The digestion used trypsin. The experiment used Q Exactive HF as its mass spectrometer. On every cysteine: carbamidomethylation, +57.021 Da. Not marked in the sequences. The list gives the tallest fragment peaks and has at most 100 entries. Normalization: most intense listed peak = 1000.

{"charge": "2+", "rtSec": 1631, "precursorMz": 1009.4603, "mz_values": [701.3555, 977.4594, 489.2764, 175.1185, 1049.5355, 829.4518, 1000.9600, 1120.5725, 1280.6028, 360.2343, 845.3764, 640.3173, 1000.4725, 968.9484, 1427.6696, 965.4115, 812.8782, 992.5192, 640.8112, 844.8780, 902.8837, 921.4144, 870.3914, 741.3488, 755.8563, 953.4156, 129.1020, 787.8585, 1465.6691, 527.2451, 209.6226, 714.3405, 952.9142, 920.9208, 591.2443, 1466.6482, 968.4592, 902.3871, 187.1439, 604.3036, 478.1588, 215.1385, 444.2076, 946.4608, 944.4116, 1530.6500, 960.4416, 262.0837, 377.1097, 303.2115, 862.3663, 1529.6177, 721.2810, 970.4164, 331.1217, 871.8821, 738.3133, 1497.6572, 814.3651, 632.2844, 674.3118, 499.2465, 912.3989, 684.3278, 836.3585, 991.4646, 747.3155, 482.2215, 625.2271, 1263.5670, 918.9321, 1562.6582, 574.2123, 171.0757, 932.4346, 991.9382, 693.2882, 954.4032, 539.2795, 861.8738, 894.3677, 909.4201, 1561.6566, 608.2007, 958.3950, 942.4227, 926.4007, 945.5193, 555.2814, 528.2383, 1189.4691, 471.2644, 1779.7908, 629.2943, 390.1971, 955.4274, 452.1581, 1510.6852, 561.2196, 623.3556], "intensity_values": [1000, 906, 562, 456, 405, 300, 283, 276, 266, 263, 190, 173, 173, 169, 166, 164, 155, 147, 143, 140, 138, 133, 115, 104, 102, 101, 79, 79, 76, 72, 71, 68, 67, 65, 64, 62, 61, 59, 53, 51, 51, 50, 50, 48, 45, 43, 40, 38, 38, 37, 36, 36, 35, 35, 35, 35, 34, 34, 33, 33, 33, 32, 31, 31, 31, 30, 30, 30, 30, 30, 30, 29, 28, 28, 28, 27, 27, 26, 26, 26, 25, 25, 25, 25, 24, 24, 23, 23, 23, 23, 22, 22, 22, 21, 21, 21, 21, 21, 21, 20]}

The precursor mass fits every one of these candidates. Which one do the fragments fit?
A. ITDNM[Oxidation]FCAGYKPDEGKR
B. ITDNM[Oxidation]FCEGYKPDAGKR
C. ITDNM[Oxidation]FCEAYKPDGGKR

Answer: A (ITDNM[Oxidation]FCAGYKPDEGKR). Matched fragment ions of the b and y series: 23 for A, 16 for B and 16 for C.

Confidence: 0.99
Labelled peaks:
- y1, 175.12
- a2, 187.14
- b2, 215.14
- internal-NM[Oxidation], 262.08
- y2, 303.21
- internal-TDN, 331.12
- y3, 360.23
- internal-DNM[Oxidation], 377.11
- b4, 444.21
- internal-CAGY, 452.16
- y4-H2O, 471.26
- internal-TDNM[Oxidation], 478.16
- y4, 489.28
- b5-CH4SO, 527.25
- b5-NH3, 574.21
- b5, 591.24
- y5, 604.30
- y11++, 640.81
- b6-CH4SO, 674.31
- y6-NH3, 684.33
- y6, 701.36
- y12++, 714.34
- b6-NH3, 721.28
- b6, 738.31
- y13-CH4SO++, 755.86
- y13++, 787.86
- y14-CH4SO++, 812.88
- y7, 829.45
- y14-NH3++, 836.36
- y14++, 844.88
- y14++ 13C, 845.38
- y15-CH4SO++, 870.39
- y15++, 902.39
- y16-CH4SO++, 920.92
- y16-CH4SO++ 13C, 921.41
- y16++, 952.91
- y16++ 13C, 953.42
- prec-CH4SO++, 977.46
- y8, 992.52
- y9, 1049.54
- y10, 1120.57
- b10, 1189.47
- y11-NH3, 1263.57
- y11, 1280.60
- y12, 1427.67
- b16-CH4SO, 1779.79